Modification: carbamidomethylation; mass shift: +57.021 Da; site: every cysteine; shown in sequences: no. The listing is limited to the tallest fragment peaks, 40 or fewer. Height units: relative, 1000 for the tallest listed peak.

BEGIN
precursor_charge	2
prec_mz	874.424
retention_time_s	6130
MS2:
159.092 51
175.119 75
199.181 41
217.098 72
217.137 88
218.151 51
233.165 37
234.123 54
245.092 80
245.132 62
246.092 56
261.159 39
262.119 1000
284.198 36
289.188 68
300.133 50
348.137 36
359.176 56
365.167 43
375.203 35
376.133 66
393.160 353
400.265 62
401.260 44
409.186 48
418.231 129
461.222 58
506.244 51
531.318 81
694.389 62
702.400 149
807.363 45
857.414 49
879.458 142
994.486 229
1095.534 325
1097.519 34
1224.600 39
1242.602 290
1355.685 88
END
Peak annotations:
218.151  y2
289.188  y3
418.231  y4
531.318  y5
879.458  y8
994.486  y9
1095.534  y10
1242.602  y11
1355.685  y12
262.119  b2
393.160  b3
506.244  b4
1224.600  y11-H2O
245.092  b2-NH3
376.133  b3-NH3
234.123  a2
365.167  a3
217.137  int. ML-CO
233.165  int. LF-CO
245.132  int. ML
246.092  int. NM
261.159  int. LF
359.176  int. NML
Proposed peptides: {"FNMLFTN[Deamidated]GQYIEAAK": "very high"}
Modified residues: deamidation on N7
Calculated mass: 1746.8287 Da
Backbone bonds with an ion: 10 of 14
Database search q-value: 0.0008
Precursor neutral mass: 1746.833 Da

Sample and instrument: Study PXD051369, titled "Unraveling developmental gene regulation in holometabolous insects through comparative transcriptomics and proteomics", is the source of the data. The sample was obtained from Bombyx mori. Digestion enzyme: trypsin. Spectra were recorded on Orbitrap Exploris 480 using HCD fragmentation.